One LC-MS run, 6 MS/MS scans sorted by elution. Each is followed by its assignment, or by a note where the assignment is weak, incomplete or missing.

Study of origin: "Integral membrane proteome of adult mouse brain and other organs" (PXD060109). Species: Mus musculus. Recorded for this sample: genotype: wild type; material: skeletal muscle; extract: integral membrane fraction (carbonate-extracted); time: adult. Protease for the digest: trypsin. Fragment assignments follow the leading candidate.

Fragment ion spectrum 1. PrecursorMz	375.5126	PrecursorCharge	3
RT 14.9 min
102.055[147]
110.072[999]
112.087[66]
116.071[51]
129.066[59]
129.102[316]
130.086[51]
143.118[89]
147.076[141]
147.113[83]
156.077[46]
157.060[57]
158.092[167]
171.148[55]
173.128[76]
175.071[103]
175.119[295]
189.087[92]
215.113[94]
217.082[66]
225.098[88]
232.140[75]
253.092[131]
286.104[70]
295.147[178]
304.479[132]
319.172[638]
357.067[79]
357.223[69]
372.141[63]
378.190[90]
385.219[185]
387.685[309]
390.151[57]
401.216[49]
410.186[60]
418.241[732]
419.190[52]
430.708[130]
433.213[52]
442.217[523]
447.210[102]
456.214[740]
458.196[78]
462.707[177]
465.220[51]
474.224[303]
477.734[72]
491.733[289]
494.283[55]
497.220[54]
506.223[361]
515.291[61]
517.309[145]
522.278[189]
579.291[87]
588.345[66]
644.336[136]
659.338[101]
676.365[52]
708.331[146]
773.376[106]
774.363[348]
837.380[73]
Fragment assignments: y(8)++ 506.223, y(1)-H2O 129.102, y(8)-CH4SO++ 474.224, y(7)++ 462.707, Imm-E 102.055, y(5) 708.331, y(5)-CH4SO 644.336, y(7)-CH4SO++ 430.708, y(6)-CH4SO 773.376, y(4) 579.291, y(1) 147.113, a(2) 173.128, y(6) 837.380, Imm-R-NH3 112.087, y(4)-CH4SO 515.291, y(6)-H2O++ 410.186, y(8)-H2O++ 497.220, y(6)++ 419.190, y(1)-NH3 130.086
First choice: ISSEEERM(+15.99)K - fairly high
Intensity explained: 23% | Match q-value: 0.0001 | Protein match: MICOS complex subunit Mic19 (Chchd3, Q9CRB9)
Further peaks fit a co-eluting peptide: RVEHHDHAVVSGR, charge 4, m/z 375.44; its peaks: y(1) 175.119, y(2) 232.140, y(3) 319.172, b(3) 385.219, y(4) 418.241, y(5) 517.309, b(4) 522.278, y(6) 588.345, b(5) 659.338, b(6) 774.363

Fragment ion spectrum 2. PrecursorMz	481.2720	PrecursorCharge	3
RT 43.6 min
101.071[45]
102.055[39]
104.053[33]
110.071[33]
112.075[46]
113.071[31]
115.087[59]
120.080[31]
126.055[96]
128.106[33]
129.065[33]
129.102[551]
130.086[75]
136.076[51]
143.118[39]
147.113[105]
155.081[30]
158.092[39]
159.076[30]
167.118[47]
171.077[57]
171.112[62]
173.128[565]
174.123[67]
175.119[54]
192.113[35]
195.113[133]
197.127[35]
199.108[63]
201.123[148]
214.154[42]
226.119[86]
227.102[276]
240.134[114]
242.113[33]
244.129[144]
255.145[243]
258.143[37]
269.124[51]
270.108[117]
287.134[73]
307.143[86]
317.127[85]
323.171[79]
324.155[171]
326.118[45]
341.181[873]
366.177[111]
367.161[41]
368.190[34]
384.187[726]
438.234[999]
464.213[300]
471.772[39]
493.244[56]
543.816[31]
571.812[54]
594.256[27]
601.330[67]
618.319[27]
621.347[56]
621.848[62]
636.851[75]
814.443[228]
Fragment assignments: a(2) 173.128, y(1)-H2O 129.102, y(7) 814.443, b(2) 201.123, y(1) 147.113, y(1)-NH3 130.086, y(11)++ isotope 621.848, y(11)++ 621.347, y(10)++ 571.812, Imm-Q 101.071, Imm-E 102.055, y(8)++ 471.772, y(2)-NH3 258.143
First choice: SIVAEKPSNQLQK - fairly high
Intensity explained: 25% | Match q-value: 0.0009 | Protein match: Endonuclease/exonuclease/phosphatase family domain-containing protein 1 (Eepd1, Q3TGW2)

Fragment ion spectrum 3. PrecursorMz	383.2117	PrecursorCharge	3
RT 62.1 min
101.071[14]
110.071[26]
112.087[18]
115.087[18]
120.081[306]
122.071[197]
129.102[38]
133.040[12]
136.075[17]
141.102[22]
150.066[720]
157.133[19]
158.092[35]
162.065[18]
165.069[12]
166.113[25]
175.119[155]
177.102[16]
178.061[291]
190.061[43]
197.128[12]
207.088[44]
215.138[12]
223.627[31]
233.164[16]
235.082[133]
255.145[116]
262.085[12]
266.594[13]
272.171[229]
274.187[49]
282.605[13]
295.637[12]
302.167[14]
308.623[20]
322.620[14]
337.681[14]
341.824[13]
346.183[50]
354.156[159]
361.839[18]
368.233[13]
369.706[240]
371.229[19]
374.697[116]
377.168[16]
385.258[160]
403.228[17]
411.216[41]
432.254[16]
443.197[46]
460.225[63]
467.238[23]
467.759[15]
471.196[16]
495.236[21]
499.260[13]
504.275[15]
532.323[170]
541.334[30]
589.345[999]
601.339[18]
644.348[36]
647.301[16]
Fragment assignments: Imm-F 120.081, y(1) 175.119, y(4) 460.225, y(3) 346.183, y(4)-NH3 443.197, y(1)-NH3 158.092, b(5) 541.334, b(3) 371.229, Imm-R-NH3 112.087, y(5)-NH3++ 295.637
First choice: KLEIGFNGNR - fairly high
Intensity explained: 14% | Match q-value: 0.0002 | Protein match: Transmembrane 9 superfamily member 3 (Tm9sf3, Q9ET30)

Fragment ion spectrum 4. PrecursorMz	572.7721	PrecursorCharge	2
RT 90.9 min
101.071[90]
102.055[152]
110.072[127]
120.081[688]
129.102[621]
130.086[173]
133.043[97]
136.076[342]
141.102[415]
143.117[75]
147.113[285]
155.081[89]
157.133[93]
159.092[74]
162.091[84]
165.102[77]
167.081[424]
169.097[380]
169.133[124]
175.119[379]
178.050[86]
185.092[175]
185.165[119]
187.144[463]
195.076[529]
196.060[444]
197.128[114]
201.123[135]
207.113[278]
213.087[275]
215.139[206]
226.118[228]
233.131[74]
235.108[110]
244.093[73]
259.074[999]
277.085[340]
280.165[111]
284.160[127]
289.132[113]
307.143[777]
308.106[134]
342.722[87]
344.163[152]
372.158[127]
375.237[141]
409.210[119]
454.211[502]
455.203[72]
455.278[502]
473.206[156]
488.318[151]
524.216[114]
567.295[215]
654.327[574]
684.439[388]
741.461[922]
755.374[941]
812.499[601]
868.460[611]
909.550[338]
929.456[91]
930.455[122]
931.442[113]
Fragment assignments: b(2)-H2O 259.074, y(6) 755.374, y(2) 307.143, Imm-F 120.081, y(1)-H2O 129.102, y(7) 868.460, y(5) 654.327, y(3) 454.211, b(2) 277.085, y(1) 147.113, b(2)-CH4SO 213.087, y(4) 567.295, y(1)-NH3 130.086, b(4)-H2O 473.206, a(1) 102.055, b(3)-H2O 372.158, y(2)-H2O 289.132, Imm-C(cam) 133.043
First choice: EM(+15.99)ITSLFC(+57.02)K - high
Intensity explained: 43% | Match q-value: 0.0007 | Protein match: Ryanodine receptor 1 (Ryr1, E9PZQ0)

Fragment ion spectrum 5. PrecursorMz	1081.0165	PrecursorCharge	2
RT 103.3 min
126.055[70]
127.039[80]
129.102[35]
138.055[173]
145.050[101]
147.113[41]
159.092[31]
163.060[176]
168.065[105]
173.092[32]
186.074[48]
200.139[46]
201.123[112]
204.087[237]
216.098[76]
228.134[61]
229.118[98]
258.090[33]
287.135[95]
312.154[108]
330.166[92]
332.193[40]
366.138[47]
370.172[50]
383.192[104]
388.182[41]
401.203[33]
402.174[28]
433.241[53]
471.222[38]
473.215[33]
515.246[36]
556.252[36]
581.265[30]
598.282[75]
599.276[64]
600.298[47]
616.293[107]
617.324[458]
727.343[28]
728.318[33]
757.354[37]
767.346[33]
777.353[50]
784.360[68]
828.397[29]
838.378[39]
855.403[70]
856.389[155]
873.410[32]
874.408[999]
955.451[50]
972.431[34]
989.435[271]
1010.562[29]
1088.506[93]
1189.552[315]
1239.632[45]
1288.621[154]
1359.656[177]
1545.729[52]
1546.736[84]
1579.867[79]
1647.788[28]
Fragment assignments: y(8) 874.408, y(6) 617.324, y(11) 1189.552, y(9) 989.435, y(13) 1359.656, b(8)-NH3 856.389, y(12) 1288.621, a(2) 201.123, b(3)-H2O 312.154, b(6) 616.293, b(4)-H2O 383.192, b(2) 229.118, internal TAN 287.135, y(10) 1088.506, b(3) 330.166, y(14) isotope 1546.736, internal NT 216.098, b(6)-H2O 598.282, b(8)-H2O 855.403, b(7)-H2O 784.360, y(4) 433.241, y(14) 1545.729, y(7) 777.353, b(9)-NH3 955.451, y(6)-NH3 600.298, y(2)-H2O 200.139, y(1) 147.113, internal TANT 388.182, y(3) 332.193, internal PSTNA 471.222, b(5) 515.246, y(1)-H2O 129.102, internal ANTW 473.215, b(4) 401.203, internal PC(+57.02) 258.090, internal TA 173.092, b(8) 873.410, Imm-W 159.092, internal NTW 402.174
First choice: DITANTWAVTVDPC(+57.02)PSTNAK - high
Intensity explained: 73% | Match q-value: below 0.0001 | Protein match: Protein phosphatase 1 regulatory subunit 3A (Ppp1r3a, Q99MR9)

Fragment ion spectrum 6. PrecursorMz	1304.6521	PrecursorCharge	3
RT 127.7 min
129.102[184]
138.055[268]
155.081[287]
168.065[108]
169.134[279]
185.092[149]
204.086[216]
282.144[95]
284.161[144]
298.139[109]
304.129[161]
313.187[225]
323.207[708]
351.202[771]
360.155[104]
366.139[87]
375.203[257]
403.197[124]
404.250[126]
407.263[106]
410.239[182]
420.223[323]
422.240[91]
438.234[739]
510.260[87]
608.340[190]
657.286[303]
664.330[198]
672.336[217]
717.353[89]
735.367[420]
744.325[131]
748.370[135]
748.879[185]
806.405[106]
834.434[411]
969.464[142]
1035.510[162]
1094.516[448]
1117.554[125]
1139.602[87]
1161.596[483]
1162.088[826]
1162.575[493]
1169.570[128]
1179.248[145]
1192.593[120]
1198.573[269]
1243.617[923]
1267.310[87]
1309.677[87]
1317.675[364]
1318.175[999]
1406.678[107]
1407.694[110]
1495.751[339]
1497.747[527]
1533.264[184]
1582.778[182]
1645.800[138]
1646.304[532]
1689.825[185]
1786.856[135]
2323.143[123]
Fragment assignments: y(24)++ isotope 1318.175, y(21)++ isotope 1162.088, y(21)++ 1161.596, y(7) 834.434, y(24)++ 1317.675, y(13) 1495.751, y(10) 1198.573, y(5) 608.340, y(1)-H2O 129.102, y(14) 1582.778, y(9) 1035.510, b(2) 185.092, y(13)++ 748.370, y(16) 1786.856, y(3) 404.250, b(3) 282.144
First choice: (+42.01)-AAPGPVSPEAPFDPSKPPVIEGFSPTVYSNPEGFKEK - medium; (+42.01)-AAPGVPSPEAPFDPSKPPVIEGFSPTVYSNPEGFKEK - very low
These differ by one swap of neighbours.